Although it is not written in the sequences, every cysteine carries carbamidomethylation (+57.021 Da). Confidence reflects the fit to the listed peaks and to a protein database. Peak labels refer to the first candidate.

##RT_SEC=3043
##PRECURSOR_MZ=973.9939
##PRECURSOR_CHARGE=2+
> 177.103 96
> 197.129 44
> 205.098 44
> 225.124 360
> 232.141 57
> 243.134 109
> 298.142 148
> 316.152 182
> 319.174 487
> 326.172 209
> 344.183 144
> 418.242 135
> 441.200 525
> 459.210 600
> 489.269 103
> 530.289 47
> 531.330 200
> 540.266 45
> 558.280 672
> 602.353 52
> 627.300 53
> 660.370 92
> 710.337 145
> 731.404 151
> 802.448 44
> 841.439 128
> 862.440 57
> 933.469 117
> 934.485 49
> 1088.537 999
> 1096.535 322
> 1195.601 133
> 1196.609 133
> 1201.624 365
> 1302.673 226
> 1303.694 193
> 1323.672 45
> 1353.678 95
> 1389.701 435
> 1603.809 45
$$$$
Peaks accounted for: y(11) at 1088.537 | b(5) at 558.280 | b(4) at 459.210 | b(4)-H2O at 441.200 | y(3) at 319.174 | y(14) at 1389.701 | y(12) at 1201.624 | b(2)-H2O at 225.124 | y(13) at 1302.673 | b(3)-H2O at 326.172 | y(5) at 531.330 | internal-VTD at 316.152 | y(7) at 731.404 | internal-VTD-H2O at 298.142 | b(3) at 344.183 | y(4) at 418.242 | b(8)-H2O at 841.439 | b(2) at 243.134 | y(6) at 660.370 | y(2) at 232.141 | b(6)-H2O at 627.300 | y(16) at 1603.809 | b(5)-H2O at 540.266 | y(8) at 802.448
ID: (ac)-TVTDVSTIDGNAAELVSGR
How sure: secure
Calculated monoisotopic mass: 1945.9593 Da | Precursor error: +7.2 ppm | Share of listed intensity explained: 79% | Order not shown by the fragments: T1-V2, D9-N11, G18-R19

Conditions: Source species: Homo sapiens. Fragmentation method: HCD.